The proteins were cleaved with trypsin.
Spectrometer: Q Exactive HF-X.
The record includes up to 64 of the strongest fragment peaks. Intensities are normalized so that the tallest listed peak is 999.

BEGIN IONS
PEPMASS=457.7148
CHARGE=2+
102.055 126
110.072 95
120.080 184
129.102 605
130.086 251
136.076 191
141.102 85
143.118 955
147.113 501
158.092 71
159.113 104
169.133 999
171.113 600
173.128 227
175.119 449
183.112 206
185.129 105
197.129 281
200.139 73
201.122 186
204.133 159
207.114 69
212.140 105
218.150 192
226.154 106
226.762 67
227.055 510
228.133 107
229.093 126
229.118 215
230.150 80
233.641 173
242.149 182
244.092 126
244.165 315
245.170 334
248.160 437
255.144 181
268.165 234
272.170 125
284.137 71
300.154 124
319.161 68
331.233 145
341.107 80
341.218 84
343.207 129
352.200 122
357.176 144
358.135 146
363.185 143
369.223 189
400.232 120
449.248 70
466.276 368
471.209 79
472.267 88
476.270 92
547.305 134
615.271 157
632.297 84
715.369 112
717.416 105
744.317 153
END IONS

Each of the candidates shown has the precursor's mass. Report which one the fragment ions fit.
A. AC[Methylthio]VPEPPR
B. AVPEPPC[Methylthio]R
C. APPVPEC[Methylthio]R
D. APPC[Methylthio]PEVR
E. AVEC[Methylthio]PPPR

E, which is AVEC[Methylthio]PPPR. How many b and y ions match? 3 for A, 4 for B, 1 for C, 1 for D and 9 for E.

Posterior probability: 99%
Fragment matches: E immonium at 102.055 | a2 at 143.118 | y1-NH3 at 158.092 | b2 at 171.113 | y1 at 175.119 | y4^2+ at 233.641 | y2-NH3 at 255.144 | y2 at 272.170 | b3 at 300.154 | y3-NH3 at 352.200 | y3 at 369.223 | y4-NH3 at 449.248 | y4 at 466.276 | y5 at 615.271 | y6 at 744.317